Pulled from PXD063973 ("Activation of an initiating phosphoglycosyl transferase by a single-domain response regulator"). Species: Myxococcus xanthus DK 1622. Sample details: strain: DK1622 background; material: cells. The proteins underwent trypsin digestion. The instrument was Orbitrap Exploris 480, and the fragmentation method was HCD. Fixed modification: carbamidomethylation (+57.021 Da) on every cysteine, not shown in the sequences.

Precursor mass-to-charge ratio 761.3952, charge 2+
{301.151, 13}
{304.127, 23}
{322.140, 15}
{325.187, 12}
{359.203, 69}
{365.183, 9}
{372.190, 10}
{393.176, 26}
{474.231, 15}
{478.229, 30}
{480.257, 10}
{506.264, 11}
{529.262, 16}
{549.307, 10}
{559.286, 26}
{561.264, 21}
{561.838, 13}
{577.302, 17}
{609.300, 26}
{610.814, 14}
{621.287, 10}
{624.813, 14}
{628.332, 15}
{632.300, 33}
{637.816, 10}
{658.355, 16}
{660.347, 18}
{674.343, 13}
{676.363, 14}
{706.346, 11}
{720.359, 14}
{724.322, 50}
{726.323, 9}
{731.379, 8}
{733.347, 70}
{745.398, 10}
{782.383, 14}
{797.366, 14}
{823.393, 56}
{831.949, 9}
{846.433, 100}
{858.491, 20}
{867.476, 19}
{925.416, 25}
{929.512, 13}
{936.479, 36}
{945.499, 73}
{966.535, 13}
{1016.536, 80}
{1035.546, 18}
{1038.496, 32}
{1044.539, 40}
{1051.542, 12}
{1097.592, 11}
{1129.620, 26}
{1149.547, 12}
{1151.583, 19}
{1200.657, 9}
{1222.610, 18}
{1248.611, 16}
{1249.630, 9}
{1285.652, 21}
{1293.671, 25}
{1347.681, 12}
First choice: GTYALAVLTASDPSR, 0.99
PTMs: none
Precursor error: -5.0 ppm
Matched intensity: 46%
Protein's organism: Myxococcus xanthus
Peak assignments:
{301.151, 13} <?>
{304.127, 23} <b3-H2O>
{322.140, 15} <b3>
{325.187, 12} <?>
{359.203, 69} <y3>
{365.183, 9} <a4>
{372.190, 10} <?>
{393.176, 26} <b4>
{474.231, 15} <y4>
{478.229, 30} <?>
{480.257, 10} <?>
{506.264, 11} <b5>
{529.262, 16} <?>
{549.307, 10} <?>
{559.286, 26} <b6-H2O>
{561.264, 21} <y5>
{561.838, 13} <?>
{577.302, 17} <b6>
{609.300, 26} <?>
{610.814, 14} <?>
{621.287, 10} <?>
{624.813, 14} <?>
{628.332, 15} <?>
{632.300, 33} <y6>
{637.816, 10} <?>
{658.355, 16} <b7-H2O>
{660.347, 18} <?>
{674.343, 13} <?>
{676.363, 14} <b7>
{706.346, 11} <?>
{720.359, 14} <?>
{724.322, 50} <?>
{726.323, 9} <?>
{731.379, 8} <?>
{733.347, 70} <y7>
{745.398, 10} <?>
{782.383, 14} <?>
{797.366, 14} <?>
{823.393, 56} <?>
{831.949, 9} <?>
{846.433, 100} <y8>
{858.491, 20} <?>
{867.476, 19} <?>
{925.416, 25} <?>
{929.512, 13} <?>
{936.479, 36} <?>
{945.499, 73} <y9>
{966.535, 13} <?>
{1016.536, 80} <y10>
{1035.546, 18} <?>
{1038.496, 32} <?>
{1044.539, 40} <?>
{1051.542, 12} <?>
{1097.592, 11} <?>
{1129.620, 26} <y11>
{1149.547, 12} <?>
{1151.583, 19} <?>
{1200.657, 9} <y12>
{1222.610, 18} <?>
{1248.611, 16} <?>
{1249.630, 9} <?>
{1285.652, 21} <?>
{1293.671, 25} <?>
{1347.681, 12} <b14>
Probable co-eluting peptide: TQAALLQAMQEYR, charge 2, m/z 761.89; its peaks: b3 (301.151); b4 (372.190); y5 (726.323); y6 (797.366); y7 (925.416); y8 (1038.496); y9 (1151.583)